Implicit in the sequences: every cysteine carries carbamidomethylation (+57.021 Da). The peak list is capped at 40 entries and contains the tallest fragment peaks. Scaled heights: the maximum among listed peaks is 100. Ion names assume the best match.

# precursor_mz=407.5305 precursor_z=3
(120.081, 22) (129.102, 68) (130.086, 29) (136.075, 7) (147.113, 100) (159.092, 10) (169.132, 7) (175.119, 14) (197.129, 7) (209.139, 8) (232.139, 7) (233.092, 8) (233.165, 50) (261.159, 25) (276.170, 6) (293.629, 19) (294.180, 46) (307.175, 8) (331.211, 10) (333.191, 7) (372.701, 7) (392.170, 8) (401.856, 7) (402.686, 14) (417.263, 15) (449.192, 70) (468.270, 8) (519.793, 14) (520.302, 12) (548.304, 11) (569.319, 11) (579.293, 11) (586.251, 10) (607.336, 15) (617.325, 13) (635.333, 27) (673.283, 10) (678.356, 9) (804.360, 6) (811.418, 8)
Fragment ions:
- imm. F, 120.081
- y1+, 175.119
- y5++, 293.629
- y3+, 392.170
- precursor-NH3+++, 401.856
- b3+, 417.263
- y4+, 449.192
- b4+, 548.304
- y5+, 586.251
- a5+, 607.336
- b5-H2O+, 617.325
- b5+, 635.333
- y6+, 673.283
Peptide: RLFMSHGGCR
Conf.: 0.99
Not ruled out: none
Monoisotopic mass: 1219.5703 Da; Precursor error: -0.5 ppm; Share of listed intensity explained: 32%; Bonds covered: 6 of 9; Protein: Complement component c3b, tandem duplicate 1 (LOC127354096, A0A8C4GSL5); Protein's organism: Dicentrarchus labrax; Observed mass: 1219.570 Da; Stretches of unproven order: R1-F3, G8-C9

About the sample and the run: Sample organism: Dicentrarchus labrax. Sample conditions: material: blood serum. Digestion enzyme: trypsin. Spectra were acquired on Orbitrap Exploris 480.